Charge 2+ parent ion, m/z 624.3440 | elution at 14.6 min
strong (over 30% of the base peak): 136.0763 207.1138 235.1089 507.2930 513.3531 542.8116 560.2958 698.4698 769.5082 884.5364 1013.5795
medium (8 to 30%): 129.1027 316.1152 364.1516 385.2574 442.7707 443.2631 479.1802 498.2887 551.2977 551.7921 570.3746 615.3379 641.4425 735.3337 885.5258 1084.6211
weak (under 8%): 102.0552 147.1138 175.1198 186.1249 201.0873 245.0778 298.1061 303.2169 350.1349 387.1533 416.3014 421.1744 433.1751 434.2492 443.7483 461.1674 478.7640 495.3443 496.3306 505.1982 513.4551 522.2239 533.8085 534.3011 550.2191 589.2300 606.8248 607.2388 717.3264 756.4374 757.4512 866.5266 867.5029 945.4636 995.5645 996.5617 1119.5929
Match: YAEDAGKPLRK
Probability correct: 99%
Formula: C55H90N16O17
Calculated monoisotopic mass: 1246.6670 Da
Precursor mass error: +5.2 ppm
Share of listed intensity explained: 85%
Bond coverage: 10 of 10
Cleavage: one end was not made by the enzyme
Annotation: y1 (147.1138), y2 (303.2169), y3 (416.3014), y4 (513.3531), y5 (641.4425), y6 (698.4698), y7 (769.5082), y7++ (385.2574), y8 (884.5364), y8++ (442.7707), y9 (1013.5795), y9++ (507.2930), y10 (1084.6211), y10++ (542.8116), b2 (235.1089), b3 (364.1516), b4 (479.1802), b5 (550.2191), b6 (607.2388), b7 (735.3337), b9 (945.4636), y1-H2O (129.1027), y4-H2O (495.3443), y4-NH3 (496.3306), y8-H2O (866.5266), y8-NH3 (867.5029), y9-H2O (995.5645), y9-H2O++ (498.2887), y10-H2O++ (533.8085), y10-NH3++ (534.3011), b4-H2O (461.1674), b6-H2O (589.2300), b7-H2O (717.3264), a2 (207.1138), a5 (522.2239), prec-H2O++ (615.3379), internal GK (186.1249), internal AE (201.0873), internal ED (245.0778), internal AED-H2O (298.1061), internal AED (316.1152), internal AEDA (387.1533), imm(E) (102.0552), imm(Y) (136.0763), y9-H2O iso1 (996.5617)

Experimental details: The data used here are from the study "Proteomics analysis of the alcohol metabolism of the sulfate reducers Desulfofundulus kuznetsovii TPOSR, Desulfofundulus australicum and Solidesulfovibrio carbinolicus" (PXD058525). Sample conditions: material: cells; genotype: wild type; treatment: electron donor: methanol; dose: 20 mM; medium: sulfate basal medium with cobalt and vitamin B12; time: mid-exponential phase. Proteins were proteolysed with trypsin. Mass spectrometer Orbitrap Exploris 480, fragmentation HCD.